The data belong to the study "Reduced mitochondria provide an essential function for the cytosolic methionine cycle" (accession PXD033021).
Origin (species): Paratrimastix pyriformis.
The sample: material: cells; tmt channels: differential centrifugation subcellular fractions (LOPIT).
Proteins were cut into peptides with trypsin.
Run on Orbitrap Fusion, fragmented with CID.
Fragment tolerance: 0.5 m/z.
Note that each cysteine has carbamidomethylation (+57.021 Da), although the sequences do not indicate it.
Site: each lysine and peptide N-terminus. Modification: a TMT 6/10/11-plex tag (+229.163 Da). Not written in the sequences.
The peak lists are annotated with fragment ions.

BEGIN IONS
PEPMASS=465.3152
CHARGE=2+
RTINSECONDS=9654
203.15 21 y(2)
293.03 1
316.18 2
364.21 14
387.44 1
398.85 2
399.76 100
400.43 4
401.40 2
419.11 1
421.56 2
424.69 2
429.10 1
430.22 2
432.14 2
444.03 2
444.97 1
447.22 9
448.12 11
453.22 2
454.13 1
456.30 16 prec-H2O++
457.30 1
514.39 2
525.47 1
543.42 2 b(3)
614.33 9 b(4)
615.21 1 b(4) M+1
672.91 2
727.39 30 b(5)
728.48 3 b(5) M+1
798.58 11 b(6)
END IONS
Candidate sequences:
1) SLLALAL - 50%
2) SILALAL - 50%